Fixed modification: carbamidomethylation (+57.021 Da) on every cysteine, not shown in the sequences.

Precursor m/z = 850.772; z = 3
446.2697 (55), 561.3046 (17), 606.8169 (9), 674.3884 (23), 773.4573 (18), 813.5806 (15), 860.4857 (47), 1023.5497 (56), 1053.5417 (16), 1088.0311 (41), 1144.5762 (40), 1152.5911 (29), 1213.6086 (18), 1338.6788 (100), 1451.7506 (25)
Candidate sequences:
#1 VYIAMAGQHQIWEYSVLDGITR	confident, 99%
Elemental formula: C116H176N30O33S
Calculated mass: 2549.2737 Da
Share of listed intensity explained: 91%
Order taken from the database: V1-Y2, A4-Q10, G19-R22
Peak identities: 446.2697 = y4, 561.3046 = y5, 674.3884 = y6, 773.4573 = y7, 860.4857 = y8, 1023.5497 = y9, 1152.5911 = y10, 1338.6788 = y11, 1451.7506 = y12, 1088.0311 = y19++, 1144.5762 = y20++, 606.8169 = b11++

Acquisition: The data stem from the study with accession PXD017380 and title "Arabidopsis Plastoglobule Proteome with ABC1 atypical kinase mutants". The sample under study is from Arabidopsis thaliana. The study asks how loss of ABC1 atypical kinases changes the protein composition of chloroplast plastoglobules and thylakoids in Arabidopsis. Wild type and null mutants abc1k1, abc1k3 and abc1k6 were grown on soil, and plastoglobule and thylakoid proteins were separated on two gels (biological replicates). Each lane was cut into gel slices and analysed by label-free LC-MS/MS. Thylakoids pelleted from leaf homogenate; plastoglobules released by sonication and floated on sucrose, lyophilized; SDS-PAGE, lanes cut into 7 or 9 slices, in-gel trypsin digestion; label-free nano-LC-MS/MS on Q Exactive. Sample details: strain: Col-0; time: 2.5 weeks growth; medium: soil, 16 hour photoperiod. Digestion of the proteins employed trypsin. What were the spectra measured on? Q Exactive.